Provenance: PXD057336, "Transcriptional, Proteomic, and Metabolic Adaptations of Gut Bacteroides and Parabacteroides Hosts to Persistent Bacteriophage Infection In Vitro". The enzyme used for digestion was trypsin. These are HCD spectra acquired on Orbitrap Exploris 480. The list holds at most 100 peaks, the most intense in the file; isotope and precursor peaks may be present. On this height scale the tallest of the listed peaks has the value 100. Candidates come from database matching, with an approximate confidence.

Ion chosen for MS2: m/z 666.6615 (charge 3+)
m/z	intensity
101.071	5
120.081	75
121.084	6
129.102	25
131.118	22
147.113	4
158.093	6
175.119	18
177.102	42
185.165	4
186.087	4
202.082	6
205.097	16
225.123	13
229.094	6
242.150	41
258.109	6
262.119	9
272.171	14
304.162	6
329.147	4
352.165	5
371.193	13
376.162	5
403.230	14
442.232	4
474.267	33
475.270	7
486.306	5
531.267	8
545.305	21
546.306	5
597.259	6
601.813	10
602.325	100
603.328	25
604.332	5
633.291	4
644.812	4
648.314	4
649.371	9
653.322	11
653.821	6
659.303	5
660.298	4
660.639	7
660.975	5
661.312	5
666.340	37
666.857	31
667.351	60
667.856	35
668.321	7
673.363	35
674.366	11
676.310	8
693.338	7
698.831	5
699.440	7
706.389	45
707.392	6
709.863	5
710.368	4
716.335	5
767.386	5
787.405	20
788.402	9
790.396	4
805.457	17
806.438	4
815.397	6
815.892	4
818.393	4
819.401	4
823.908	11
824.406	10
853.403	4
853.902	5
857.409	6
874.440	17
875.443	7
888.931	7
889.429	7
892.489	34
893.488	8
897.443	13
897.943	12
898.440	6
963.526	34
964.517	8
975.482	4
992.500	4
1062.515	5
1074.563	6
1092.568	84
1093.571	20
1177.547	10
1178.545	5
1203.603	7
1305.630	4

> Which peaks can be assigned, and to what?
m/z 175.119: y(1)
m/z 304.162: y(2)
m/z 403.230: y(3)
m/z 474.267: y(4)
m/z 545.305: y(5)
m/z 602.325: y(6)
m/z 673.363: y(7)
m/z 787.405: y(8)
m/z 874.440: y(9)
m/z 975.482: y(10)
m/z 1062.515: y(11)
m/z 1177.547: y(12)
m/z 1305.630: y(13)
m/z 653.322: y(13)^2
m/z 709.863: y(14)^2
m/z 823.908: y(16)^2
m/z 897.443: y(17)^2
m/z 205.097: b(2)
m/z 352.165: b(3)
m/z 693.338: b(6)
m/z 698.831: b(13)^2
m/z 158.093: y(1)-NH3
m/z 857.409: y(9)-NH3
m/z 644.812: y(13)-NH3^2
m/z 815.397: y(16)-NH3^2
m/z 888.931: y(17)-NH3^2
m/z 676.310: b(6)-NH3
m/z 177.102: a(2)
m/z 186.087: int NA
m/z 202.082: int SN
m/z 229.094: int NN
m/z 262.119: int FN
m/z 376.162: int FNN
m/z 120.081: imm(F)
m/z 121.084: imm(F) isotope
m/z 475.270: y(4) isotope
m/z 546.306: y(5) isotope
m/z 603.328: y(6) isotope
m/z 604.332: y(6) 2nd isotope
m/z 653.821: y(13)^2 isotope
m/z 674.366: y(7) isotope
m/z 710.368: y(14)^2 isotope
m/z 788.402: y(8) isotope
m/z 815.892: y(16)-NH3^2 isotope
m/z 824.406: y(16)^2 isotope
m/z 875.443: y(9) isotope
m/z 889.429: y(17)-NH3^2 isotope
m/z 897.943: y(17)^2 isotope
m/z 898.440: y(17)^2 2nd isotope
m/z 1178.545: y(12) isotope

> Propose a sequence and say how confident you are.
  GFFNNIKDSTSNAGAAVER (very high)
Likely co-fragmented peptide: LQEASVGYTIPR, 2+, precursor 667.36. Ions: b(2) 242.150, y(2) 272.171, b(3) 371.193, b(4) 442.232, y(4) 486.306, y(5) 649.371, y(6) 706.389, y(7) 805.457, y(8) 892.489, y(9) 963.526, y(10) 1092.568